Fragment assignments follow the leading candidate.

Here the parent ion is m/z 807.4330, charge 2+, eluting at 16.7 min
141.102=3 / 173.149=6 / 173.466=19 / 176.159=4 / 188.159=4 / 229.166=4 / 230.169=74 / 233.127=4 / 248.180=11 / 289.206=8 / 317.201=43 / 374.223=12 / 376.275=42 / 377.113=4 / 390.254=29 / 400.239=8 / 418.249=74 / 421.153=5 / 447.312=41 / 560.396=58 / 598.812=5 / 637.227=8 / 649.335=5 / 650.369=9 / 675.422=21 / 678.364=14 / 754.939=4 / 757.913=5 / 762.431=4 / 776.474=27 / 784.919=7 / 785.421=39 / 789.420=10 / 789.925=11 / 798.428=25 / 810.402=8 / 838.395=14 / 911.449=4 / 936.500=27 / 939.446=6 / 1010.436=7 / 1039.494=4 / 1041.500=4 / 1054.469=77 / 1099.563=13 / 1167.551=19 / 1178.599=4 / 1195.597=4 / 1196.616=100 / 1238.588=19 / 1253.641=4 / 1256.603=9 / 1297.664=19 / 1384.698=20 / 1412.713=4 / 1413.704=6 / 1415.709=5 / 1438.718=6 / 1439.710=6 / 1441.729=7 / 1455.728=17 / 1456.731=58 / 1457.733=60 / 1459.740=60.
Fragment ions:
230.169: cleaved tag
289.206: a1
317.201: b1
376.275: y1
377.113: int C(+57.02)TD
390.254: a2
400.239: b2-H2O
418.249: b2
421.153: int PYC(+57.02)
447.312: y2
560.396: y3
598.812: y8²⁺
637.227: int PYC(+57.02)TD
649.335: y9²⁺
650.369: a4
675.422: y4
678.364: b4
776.474: y5
798.428: precursor-H2O²⁺
810.402: a5
838.395: b5
911.449: a6
936.500: y6
939.446: b6
1054.469: b7
1099.563: y7
1167.551: b8
1178.599: y8-H2O
1196.616: y8
1238.588: b9
1297.664: y9
Candidates, best first:
- (+229.16)-STPYC(+57.02)TDIAK(+229.16) [99%]
Mods: a TMT 6/10/11-plex tag on the N-terminus, carbamidomethylation on C5 and a TMT 6/10/11-plex tag on K10
Molecular formula: C65[13C]8H118N14[15N]2O22S
Calculated mass: 1612.8536 Da
Mass error: -1.4 ppm
Explained intensity: 65%
Bond coverage: 9 of 9
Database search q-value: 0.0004
Protein match: 2-oxoglutarate dehydrogenase, mitochondrial (CTHT_0001270, G0RZ09)
Order not shown by the fragments: none

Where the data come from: In terms of species, the sample is from Thermochaetoides thermophila. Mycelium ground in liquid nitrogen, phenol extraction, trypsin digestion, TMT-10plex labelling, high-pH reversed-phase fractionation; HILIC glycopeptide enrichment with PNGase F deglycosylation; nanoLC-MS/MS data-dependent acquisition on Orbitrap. Recorded for this sample: strain: CGMCC 3.17990; material: mycelium; medium: CCM medium; time: 3 days growth; temperature: 30, 50 and 55 °C mixed in one TMT set; fraction: 2. Cleavage enzyme: trypsin. Tandem mass spectra were obtained on Q Exactive Plus by means of HCD fragmentation.